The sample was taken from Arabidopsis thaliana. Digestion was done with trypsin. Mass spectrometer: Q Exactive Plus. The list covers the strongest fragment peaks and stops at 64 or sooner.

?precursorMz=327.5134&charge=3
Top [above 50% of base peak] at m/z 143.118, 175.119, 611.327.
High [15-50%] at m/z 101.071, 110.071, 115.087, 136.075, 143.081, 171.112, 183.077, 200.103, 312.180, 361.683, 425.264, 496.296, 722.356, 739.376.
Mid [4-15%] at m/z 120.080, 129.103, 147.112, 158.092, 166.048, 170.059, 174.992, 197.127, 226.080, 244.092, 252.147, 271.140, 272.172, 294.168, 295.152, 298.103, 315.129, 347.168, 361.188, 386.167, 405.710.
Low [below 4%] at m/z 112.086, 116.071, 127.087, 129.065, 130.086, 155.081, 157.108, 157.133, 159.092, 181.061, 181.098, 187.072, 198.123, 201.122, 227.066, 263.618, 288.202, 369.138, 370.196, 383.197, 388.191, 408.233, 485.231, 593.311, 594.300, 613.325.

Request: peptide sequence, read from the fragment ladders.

The neutral mass is 979.518 Da for the 3+ precursor at m/z 327.5134.

y-ion ladder, read starting at the C-terminus, from H2O plus a proton (19.018):
y1 175.119: +156.101 = R
y2 312.180: +137.061 = H
y3 425.264: +113.084 = L/I
y4 496.296: +71.032 = A
y5 611.327: +115.031 = D
y6 739.376: +128.049 = Q
From the final y ion to the full peptide (MH+): 241.15 = maybe L/I + Q; order not shown

In the b series, reading runs from the N-terminus and begins at a proton (1.007):
b2 171.112: +170.105 = maybe A + V, or G + L/I; order not shown
b ion 485.231: +314.119 = maybe Q + W; order not shown

The complement of y 739.376 lies 71.04 from b 171.112: A

Together the steps give [170.105]AQDALHR, with each open stretch written as its mass. L = Leu or Ile.

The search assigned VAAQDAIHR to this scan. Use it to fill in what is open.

170.105 Da is VA, whose residues add up to 170.106.
The peptide's calculated mass is 979.520 Da.

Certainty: confident, 99%
Annotation: 611.327 y5+, 175.119 y1+, 143.118 a2+, 312.180 y2+, 496.296 y4+, 115.087 AA-CO internal, 171.112 b2+, 739.376 y6+, 425.264 y3+, 200.103 AQ internal, 101.071 imm(Q), 722.356 y6-NH3+, 143.081 AA internal, 110.071 imm(H), 361.683 y6-NH3++, 315.129 AQD internal, 361.188 y6-H2O++, 244.092 QD internal, 386.167 AAQD internal, 405.710 y7++, 295.152 y2-NH3+, 158.092 y1-NH3+, 294.168 y2-H2O+, 271.140 AAQ internal, 112.086 imm(R-NH3), 594.300 y5-NH3+, 370.196 y6++, 593.311 y5-H2O+, 485.231 b5+, 157.108 y1-H2O+, 408.233 y3-NH3+, 187.072 DA internal